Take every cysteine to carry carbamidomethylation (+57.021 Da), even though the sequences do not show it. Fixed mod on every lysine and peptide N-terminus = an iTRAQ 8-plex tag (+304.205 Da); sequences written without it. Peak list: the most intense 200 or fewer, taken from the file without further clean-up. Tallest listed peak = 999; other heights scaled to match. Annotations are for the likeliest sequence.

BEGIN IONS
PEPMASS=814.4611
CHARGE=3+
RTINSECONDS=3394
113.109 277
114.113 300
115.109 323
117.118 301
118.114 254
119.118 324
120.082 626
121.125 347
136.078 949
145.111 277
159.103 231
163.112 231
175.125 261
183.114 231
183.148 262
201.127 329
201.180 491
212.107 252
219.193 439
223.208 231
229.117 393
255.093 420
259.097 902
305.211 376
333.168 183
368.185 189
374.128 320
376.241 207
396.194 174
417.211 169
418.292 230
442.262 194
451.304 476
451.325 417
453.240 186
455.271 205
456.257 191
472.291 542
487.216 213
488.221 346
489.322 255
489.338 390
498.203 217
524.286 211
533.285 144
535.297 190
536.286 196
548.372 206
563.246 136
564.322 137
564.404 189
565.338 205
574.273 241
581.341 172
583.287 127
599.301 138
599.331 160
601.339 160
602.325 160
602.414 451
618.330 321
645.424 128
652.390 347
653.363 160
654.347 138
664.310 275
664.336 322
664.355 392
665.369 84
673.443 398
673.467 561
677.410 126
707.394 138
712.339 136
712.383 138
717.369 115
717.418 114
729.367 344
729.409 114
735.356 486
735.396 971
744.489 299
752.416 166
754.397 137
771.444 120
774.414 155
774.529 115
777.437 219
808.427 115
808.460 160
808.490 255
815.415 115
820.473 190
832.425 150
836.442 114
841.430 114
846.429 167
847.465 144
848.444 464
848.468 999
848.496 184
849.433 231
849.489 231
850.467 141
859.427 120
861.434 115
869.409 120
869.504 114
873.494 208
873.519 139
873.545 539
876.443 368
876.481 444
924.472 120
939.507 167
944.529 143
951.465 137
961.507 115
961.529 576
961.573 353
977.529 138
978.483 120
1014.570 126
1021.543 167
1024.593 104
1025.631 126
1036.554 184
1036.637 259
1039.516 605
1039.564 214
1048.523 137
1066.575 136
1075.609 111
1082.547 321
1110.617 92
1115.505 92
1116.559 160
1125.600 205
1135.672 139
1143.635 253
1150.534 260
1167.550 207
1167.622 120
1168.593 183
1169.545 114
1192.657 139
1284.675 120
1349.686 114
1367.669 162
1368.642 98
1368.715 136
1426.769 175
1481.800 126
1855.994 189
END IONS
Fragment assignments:
  848.47 b5+
  735.40 b4+
  136.08 imm Y
  1039.52 y8+
  472.29 y4+
  664.36 b3+
  305.21 cleaved tag
  876.44 y7+
  119.12 reporter ion
  115.11 reporter ion
  117.12 reporter ion
  114.11 reporter ion
  113.11 reporter ion
  1150.53 y9-NH3+
  118.11 reporter ion
  1143.64 b8-H2O+
  455.27 y4-NH3+
  535.30 b2+
  820.47 a5+
  1367.67 y11+
  601.34 y5+
  707.39 a4+
  859.43 y7-NH3+
  717.37 b4-H2O+
  1349.69 y11-H2O+
Interpretation: TEEAILISLQYFQEPISR - confident
Mods: only the fixed ones | Monoisotopic mass: 2440.3156 Da | Precursor error: +18.8 ppm | Matched intensity: 24% | Neutral mass: 2440.361 Da | Stretches of unproven order: T1-E2, S8-Q10, F12-Q13, P15-R18
Likely interfering peptide: ALIAAEYVGVQVELAPNFEMGVSNK (4+), giving b2+ 489.34, b3+ 602.41, y3+ 652.39, b5+ 744.49, y5+ 808.49, b8+ 1135.67

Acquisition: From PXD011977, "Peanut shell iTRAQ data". Sample organism: Arachis hypogaea. The sample: run type: fraction series; material: shell; extract: high-pH reversed-phase peptide fraction; itraq channels: mixed treatment conditions. Proteins were subjected to digestion with trypsin. MS used: TripleTOF 5600.